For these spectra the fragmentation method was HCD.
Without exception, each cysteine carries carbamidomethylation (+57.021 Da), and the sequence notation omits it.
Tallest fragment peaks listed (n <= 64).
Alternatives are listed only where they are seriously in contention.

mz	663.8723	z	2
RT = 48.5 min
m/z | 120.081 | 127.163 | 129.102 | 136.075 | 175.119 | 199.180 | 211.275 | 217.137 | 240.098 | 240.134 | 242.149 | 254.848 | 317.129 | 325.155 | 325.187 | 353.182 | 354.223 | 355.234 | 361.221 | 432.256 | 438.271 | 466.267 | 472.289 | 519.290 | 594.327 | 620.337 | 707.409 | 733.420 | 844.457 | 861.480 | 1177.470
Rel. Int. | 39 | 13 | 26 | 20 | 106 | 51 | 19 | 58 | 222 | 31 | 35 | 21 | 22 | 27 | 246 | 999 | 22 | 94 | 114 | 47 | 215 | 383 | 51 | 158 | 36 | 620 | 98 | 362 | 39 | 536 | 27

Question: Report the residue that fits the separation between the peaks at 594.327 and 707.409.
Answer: The observed gap, 113.082, agrees with the residue mass of leucine or isoleucine (L/I), 113.084.

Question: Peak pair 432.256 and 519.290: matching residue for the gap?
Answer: Taking the difference yields 87.034, in agreement with serine (S), residue mass 87.032.

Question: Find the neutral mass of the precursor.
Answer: Subtract 1.00728 from the m/z and multiply the result by 2: 1325.730 Da.

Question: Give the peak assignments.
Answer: 175.12 y1, 361.22 y3, 432.26 y4, 519.29 y5, 620.34 y6, 733.42 y7, 861.48 y8, 240.10 b2, 353.18 b3, 466.27 b4, 594.33 b5, 707.41 b6, 844.46 y8-NH3, 325.19 a3, 438.27 a4, 242.15 internal QL, 355.23 internal QLI

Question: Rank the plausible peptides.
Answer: (pyro)-QQLIQITSASVR
Probability: 99%

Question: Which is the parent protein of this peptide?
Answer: DNA damage-binding protein 1 (DDB1, Q16531), residues 466 to 477.

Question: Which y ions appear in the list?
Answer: y1, y3, y4, y5, y6, y7 and y8.

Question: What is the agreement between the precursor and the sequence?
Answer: The calculated m/z comes out at 663.8724, for an error of -0.2 ppm.